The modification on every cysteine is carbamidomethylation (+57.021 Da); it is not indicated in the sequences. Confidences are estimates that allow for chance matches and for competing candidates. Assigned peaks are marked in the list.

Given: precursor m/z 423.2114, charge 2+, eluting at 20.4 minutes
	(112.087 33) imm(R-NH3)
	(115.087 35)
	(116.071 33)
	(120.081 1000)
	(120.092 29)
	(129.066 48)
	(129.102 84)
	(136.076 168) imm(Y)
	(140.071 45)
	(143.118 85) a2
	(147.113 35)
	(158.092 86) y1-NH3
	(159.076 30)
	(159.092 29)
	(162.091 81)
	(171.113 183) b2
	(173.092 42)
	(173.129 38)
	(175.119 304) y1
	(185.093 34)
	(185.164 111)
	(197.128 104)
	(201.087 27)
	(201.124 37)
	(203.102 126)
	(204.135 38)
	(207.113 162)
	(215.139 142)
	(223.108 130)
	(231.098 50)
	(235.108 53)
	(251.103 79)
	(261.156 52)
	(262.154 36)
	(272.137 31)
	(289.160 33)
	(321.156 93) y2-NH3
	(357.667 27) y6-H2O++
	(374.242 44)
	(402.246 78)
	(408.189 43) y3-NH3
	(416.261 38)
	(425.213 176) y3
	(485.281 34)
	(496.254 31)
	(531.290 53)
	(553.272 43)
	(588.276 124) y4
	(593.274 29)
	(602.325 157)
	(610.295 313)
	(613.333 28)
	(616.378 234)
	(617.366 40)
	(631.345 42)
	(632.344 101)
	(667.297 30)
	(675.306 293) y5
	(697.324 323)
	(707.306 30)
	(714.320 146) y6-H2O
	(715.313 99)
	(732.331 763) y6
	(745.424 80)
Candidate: LGSYSYR (confidence 99%)
Formula: C38H56N10O12
Calculated mass: 844.4079 Da
Precursor mass error: +0.4 ppm
Explained intensity: 35%
Bond coverage: 5 of 6
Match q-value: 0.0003
Observed mass: 844.408 Da
Residues whose order the peaks leave open: S5-Y6

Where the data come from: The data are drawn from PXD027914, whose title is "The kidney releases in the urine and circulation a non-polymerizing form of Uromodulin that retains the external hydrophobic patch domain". The origin of the sample is Homo sapiens. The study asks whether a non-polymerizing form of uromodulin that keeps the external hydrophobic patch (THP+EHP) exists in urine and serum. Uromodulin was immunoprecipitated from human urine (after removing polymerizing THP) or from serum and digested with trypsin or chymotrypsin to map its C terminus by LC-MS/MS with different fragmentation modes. Digestion enzyme: trypsin. Fragmentation by HCD.